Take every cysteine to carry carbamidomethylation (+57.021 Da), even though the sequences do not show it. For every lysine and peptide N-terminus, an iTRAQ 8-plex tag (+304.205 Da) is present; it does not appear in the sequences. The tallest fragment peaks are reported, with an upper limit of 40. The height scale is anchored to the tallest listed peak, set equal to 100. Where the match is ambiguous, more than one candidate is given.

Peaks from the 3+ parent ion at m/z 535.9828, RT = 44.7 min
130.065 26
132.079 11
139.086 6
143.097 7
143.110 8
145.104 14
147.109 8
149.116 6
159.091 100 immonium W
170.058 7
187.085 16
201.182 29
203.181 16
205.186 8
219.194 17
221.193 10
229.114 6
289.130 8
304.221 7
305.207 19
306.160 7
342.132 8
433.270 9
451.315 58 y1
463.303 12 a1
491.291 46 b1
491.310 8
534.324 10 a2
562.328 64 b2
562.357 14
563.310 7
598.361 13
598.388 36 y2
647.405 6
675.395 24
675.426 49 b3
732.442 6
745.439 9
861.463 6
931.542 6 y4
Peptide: WALWFFK
Certainty: confident
Mods: only the fixed ones
Explained intensity: 52%
Cleavages seen: 5 of 6
Precursor neutral mass: 1604.927 Da
Order taken from the database: W4-F5

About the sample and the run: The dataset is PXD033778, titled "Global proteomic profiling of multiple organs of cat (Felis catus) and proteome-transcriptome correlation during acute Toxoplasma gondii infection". Biological source: Felis catus. Sample conditions: time: 7 days post-infection. The proteins underwent trypsin digestion. For these measurements the instrument was TripleTOF 5600.